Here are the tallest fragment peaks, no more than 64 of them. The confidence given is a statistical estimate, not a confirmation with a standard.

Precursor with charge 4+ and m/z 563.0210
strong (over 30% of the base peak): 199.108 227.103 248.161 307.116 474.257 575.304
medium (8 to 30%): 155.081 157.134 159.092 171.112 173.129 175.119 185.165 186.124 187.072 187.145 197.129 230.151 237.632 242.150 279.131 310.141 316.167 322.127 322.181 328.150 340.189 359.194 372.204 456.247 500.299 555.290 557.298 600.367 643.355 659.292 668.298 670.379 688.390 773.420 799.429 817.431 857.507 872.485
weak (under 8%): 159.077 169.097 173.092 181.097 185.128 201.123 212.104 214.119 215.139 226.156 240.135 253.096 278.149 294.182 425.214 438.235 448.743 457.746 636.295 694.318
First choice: KGWKQWM[Oxidation]DDGSPELTPETK [99%]
Mods: oxidation on M7; Elemental formula: C99H149N25O33S; Calculated monoisotopic mass: 2248.0470 Da; Precursor error: +3.5 ppm; Matched intensity: 62%
Peaks accounted for:
ion	m/z
y2	248.161
y4	474.257
y4(2+)	237.632
y5	575.304
y6	688.390
y7	817.431
y8(2+)	457.746
b2	186.124
b3	372.204
b4	500.299
b11(2+)	668.298
y2-H2O	230.151
y3-H2O	359.194
y4-H2O	456.247
y5-H2O	557.298
y6-H2O	670.379
y7-H2O	799.429
y8-H2O(2+)	448.743
b2-NH3	169.097
b11-H2O(2+)	659.292
internal-TP-CO	171.112
internal-TP-H2O	181.097
internal-LT-CO	187.145
internal-LT-H2O	197.129
internal-TP	199.108
internal-LT	215.139
internal-PE	227.103
internal-TPE-H2O	310.141
internal-TPE	328.150
internal-PEL	340.189
immonium W	159.092

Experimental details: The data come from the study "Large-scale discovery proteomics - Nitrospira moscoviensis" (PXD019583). Sample from Nitrospira moscoviensis. Recorded for this sample: strain: M-1; genome: NZ_CP011801.1; material: cells; medium: NOB mineral salts medium with nitrite; setting: membrane bioreactor, steady state; extract: membrane protein fraction (DDM solubilised). Digest: trypsin. Spectra from Q Exactive.